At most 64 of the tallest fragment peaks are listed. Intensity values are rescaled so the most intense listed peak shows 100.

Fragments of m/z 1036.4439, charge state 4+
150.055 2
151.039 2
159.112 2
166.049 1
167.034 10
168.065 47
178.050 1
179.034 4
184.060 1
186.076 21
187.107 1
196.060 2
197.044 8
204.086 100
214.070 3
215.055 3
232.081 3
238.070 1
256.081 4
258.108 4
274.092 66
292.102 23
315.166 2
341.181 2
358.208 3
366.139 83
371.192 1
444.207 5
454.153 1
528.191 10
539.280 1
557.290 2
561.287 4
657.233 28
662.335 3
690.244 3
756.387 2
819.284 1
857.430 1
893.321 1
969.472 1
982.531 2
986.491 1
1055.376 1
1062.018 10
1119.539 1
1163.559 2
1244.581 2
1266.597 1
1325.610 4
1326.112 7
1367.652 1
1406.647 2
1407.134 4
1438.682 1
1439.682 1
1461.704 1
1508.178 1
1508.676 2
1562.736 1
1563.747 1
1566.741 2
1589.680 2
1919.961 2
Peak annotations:
358.21	y3 +PNK
187.11	b2 +SV
315.17	b3 +Q
444.21	b4 +E
557.29	b5 +I
756.39	b7 +QA
857.43	b8 +T
1461.70	b12
1562.74	b13 +T
341.18	y3-NH3
539.28	b5-H2O
986.49	b9-H2O
159.11	a2
168.07	HexNAc-2H2O oxonium
186.08	HexNAc-H2O oxonium
204.09	HexNAc oxonium
366.14	HexHexNAc oxonium
528.19	Hex2HexNAc oxonium
1062.02	Y1++
1163.56	Y2++
1244.58	Y3++
1325.61	Y4++
1406.65	Y5++
1919.96	Y0
258.11	int QE
371.19	int QEI
1326.11	Y4++ isotope
1563.75	b13 isotope
Putative IDs:
  SVQEIQATFFYFTPNK with an N-glycan of about 2223 Da, composition not settled	90%
Observed mass: 4141.746 Da

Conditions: Experimental condition: material: plasma. Digestion protease: trypsin. For these spectra the fragmentation method was HCD.